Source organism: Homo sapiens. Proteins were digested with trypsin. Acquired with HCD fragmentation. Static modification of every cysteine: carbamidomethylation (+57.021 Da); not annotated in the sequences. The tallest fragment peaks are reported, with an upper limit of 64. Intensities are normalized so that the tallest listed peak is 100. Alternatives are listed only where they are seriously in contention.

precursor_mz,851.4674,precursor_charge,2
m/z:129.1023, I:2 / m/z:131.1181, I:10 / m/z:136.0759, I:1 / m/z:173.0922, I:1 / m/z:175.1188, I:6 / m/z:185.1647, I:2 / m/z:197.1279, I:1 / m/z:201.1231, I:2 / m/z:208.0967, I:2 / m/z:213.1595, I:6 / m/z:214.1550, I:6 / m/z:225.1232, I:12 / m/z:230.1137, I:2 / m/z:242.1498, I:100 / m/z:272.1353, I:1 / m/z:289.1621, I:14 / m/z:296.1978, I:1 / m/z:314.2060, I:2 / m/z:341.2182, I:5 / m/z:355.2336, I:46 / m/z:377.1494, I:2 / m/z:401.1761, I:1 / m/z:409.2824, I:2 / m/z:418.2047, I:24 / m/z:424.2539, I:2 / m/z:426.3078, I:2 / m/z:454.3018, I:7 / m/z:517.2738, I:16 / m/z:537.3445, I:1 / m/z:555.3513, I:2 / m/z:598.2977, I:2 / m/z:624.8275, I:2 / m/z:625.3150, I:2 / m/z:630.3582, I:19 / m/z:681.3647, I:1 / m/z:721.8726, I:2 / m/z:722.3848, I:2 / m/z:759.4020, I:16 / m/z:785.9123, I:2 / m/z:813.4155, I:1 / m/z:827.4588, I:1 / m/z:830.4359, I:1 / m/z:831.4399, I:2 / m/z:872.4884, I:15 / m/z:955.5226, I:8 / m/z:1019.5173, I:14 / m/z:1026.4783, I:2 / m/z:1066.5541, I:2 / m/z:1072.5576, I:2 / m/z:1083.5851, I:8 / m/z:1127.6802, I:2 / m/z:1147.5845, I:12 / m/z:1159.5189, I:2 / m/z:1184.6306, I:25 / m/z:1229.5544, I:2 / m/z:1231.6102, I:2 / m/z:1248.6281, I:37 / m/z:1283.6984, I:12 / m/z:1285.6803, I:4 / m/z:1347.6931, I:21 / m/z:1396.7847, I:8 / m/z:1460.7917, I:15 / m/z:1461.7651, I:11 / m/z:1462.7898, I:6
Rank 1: IQIVTQM[+15.9949]LELVENR (0.99)
PTMs: oxidation on M7
Monoisotopic mass: 1700.9131 Da
From protein: Inhibitor of growth protein 2 (ING2, Q9H160)
Protein positions: 101-114
Residues the ladder does not order: I1-Q2
Annotated peaks: 175.1188 [y1], 289.1621 [y2], 418.2047 [y3], 517.2738 [y4], 630.3582 [y5], 759.4020 [y6], 872.4884 [y7], 1019.5173 [y8], 1147.5845 [y9], 1248.6281 [y10], 1347.6931 [y11], 1460.7917 [y12], 242.1498 [b2], 355.2336 [b3], 454.3018 [b4], 555.3513 [b5], 830.4359 [b7], 272.1353 [y2-17], 401.1761 [y3-17], 955.5226 [y8-64], 1083.5851 [y9-64], 1184.6306 [y10-64], 1231.6102 [y10-17], 1283.6984 [y11-64], 1396.7847 [y12-64], 722.3848 [y12-17^2], 785.9123 [y13-18^2], 225.1232 [b2-17], 537.3445 [b5-18], 813.4155 [b7-17], 214.1550 [a2], 426.3078 [a4], 185.1647 [int(IV-28)], 201.1231 [int(VT)], 213.1595 [int(IV)], 230.1137 [int(TQ)], 296.1978 [int(IVT-18)], 314.2060 [int(IVT)], 341.2182 [int(QIV)], 377.1494 [int(TQM[+15.9949])]